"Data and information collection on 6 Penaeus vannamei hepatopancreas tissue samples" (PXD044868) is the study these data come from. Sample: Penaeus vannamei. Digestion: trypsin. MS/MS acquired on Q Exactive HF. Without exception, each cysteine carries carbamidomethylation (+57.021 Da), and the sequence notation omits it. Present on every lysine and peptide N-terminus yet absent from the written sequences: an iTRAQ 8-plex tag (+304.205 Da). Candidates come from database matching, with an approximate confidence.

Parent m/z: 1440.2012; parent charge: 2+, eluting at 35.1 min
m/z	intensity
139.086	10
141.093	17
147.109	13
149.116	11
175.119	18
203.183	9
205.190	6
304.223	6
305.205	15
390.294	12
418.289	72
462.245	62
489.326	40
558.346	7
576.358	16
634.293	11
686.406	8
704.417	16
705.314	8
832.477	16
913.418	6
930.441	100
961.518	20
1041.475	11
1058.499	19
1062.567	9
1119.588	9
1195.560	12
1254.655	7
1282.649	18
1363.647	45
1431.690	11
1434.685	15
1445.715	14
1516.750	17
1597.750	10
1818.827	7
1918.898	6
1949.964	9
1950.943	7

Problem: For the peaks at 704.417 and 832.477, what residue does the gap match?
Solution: Taking the difference yields 128.060, in agreement with glutamine (Q), residue mass 128.059.

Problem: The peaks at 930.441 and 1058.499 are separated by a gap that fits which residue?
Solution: For a gap of 128.058, the match is glutamine (Q), with residue mass 128.059.

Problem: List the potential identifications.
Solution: LASQQETGYYAPAHQPGAAGDWTR, 0.99

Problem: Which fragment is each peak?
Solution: y1 (175.119); a1 (390.294); b1 (418.289); y3 (462.245); b2 (489.326); b3-H2O (558.346); b3 (576.358); y5 (634.293); b4-H2O (686.406); b4 (704.417); b5 (832.477); y9-NH3 (913.418); y9 (930.441); b6 (961.518); y10-NH3 (1041.475); y10 (1058.499); b7 (1062.567); b8 (1119.588); y11 (1195.560); a9 (1254.655); b9 (1282.649); y13 (1363.647); parent-NH3^2 (1431.690); y14 (1434.685); b10 (1445.715); b11 (1516.750); y15 (1597.750); y18 (1918.898); b15 (1949.964)